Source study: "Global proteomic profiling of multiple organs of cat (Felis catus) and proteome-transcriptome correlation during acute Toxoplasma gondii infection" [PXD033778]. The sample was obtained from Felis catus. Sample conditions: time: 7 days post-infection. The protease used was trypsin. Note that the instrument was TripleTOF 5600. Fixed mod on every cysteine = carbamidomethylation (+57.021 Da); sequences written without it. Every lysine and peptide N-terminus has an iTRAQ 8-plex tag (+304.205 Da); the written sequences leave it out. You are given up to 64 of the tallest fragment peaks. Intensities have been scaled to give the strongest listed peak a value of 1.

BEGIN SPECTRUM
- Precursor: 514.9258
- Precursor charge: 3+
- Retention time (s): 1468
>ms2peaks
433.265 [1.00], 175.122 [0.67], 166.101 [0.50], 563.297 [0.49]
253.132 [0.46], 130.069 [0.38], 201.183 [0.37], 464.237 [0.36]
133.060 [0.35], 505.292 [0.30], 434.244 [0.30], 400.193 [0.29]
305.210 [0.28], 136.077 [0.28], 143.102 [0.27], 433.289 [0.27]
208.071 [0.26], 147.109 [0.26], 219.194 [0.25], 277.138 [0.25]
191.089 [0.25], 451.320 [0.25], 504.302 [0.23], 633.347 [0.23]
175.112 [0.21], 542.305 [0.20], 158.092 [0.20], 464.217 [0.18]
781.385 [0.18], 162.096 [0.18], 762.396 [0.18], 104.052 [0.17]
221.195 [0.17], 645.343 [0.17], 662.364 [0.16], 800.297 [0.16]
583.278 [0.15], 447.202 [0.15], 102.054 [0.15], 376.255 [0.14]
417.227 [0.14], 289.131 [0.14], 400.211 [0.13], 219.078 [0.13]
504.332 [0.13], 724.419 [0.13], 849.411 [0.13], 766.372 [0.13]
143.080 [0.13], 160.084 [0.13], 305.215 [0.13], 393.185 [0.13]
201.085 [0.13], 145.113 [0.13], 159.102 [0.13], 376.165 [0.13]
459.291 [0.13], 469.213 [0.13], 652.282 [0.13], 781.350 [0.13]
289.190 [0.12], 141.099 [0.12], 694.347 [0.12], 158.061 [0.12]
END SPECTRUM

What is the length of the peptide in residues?
Peptide length = 11 residues.

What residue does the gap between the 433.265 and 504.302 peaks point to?
The two peaks differ by 71.037; this matches alanine (A), residue mass 71.037.

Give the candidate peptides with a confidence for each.
QAEESMVASMR
Confidence: very high

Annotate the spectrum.
mz,ion
102.054,Imm-E
104.052,Imm-M
158.092,y1-NH3
175.122,y1
289.131,y2-NH3
305.215,tag ion
376.165,y3-NH3
393.185,y3
433.265,b1
447.202,y4-NH3
464.237,y4
504.302,b2
563.297,y5
633.347,b3
694.347,y6
762.396,b4
781.385,y7
849.411,b5

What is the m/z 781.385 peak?
It is y7 at m/z 781.385: the last 7 residues (SMVASMR), charge 1+.

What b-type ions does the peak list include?
b1, b2, b3, b4 and b5.

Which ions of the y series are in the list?
y1, y3, y4, y5, y6 and y7.